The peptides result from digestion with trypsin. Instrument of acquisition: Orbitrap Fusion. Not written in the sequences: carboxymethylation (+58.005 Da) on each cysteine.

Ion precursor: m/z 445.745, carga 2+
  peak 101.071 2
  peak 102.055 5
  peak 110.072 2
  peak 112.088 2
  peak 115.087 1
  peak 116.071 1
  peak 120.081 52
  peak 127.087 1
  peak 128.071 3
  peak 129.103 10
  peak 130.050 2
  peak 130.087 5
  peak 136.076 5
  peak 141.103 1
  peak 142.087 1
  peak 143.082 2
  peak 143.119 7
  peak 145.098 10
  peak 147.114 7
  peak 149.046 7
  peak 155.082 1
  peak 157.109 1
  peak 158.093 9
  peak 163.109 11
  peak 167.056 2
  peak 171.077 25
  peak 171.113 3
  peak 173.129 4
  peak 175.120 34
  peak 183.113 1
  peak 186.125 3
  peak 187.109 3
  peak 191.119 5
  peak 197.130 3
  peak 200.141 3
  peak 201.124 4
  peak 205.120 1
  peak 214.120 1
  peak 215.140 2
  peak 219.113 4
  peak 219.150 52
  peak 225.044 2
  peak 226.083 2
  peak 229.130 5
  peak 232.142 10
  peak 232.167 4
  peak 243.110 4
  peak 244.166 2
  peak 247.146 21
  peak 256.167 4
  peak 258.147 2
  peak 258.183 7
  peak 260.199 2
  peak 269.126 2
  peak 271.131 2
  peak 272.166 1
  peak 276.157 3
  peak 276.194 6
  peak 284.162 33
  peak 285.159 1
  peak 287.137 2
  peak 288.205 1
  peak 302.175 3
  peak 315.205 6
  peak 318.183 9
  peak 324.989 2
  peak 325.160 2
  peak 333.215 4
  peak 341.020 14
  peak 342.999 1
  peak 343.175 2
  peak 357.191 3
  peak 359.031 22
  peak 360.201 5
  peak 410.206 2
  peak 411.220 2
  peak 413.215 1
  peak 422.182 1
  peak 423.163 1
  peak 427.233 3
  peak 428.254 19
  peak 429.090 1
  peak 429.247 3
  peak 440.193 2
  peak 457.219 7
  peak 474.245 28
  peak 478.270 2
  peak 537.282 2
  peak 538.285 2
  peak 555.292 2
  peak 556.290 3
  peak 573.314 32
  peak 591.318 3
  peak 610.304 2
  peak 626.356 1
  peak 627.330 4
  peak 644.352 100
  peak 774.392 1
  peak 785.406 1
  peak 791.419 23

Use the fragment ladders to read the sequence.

Precursor record: m/z 445.745 | charge 2+ | neutral mass 889.475 Da.

The y ladder begins at 19.018 (water plus a proton) and is read from the C-terminus:
y1 175.120: +156.102 = R
y2 232.142: +57.022 = G
y3 360.201: +128.059 = Q
y4 474.245: +114.044 = N
y5 573.314: +99.069 = V
y6 644.352: +71.038 = A
y7 791.419: +147.067 = F
From: last y ion; to: whole peptide (MH+); difference: 99.06 = V

The b series is read from the N-terminus and starts from a proton (1.007):
b2 247.146: +246.139 = a gap, perhaps F + V
b3 318.183: +71.037 = A

The matched sequence, VFAVNQGR, has a theoretical mass of 889.477 Da.

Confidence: confident
Peak identities:
175.120	y_1
232.142	y_2
360.201	y_3
474.245	y_4
573.314	y_5
644.352	y_6
791.419	y_7
247.146	b_2
318.183	b_3
157.109	y_1-H2O
158.093	y_1-NH3
343.175	y_3-NH3
457.219	y_4-NH3
556.290	y_5-NH3
627.330	y_6-NH3
774.392	y_7-NH3
219.150	a_2
143.119	internal-AV-CO
171.113	internal-AV
186.125	internal-VN-CO
191.119	internal-FA-CO
214.120	internal-VN
219.113	internal-FA
243.110	internal-NQ
285.159	internal-AVN
413.215	internal-AVNQ
101.071	imm(Q)
112.088	imm(R-NH3)
120.081	imm(F)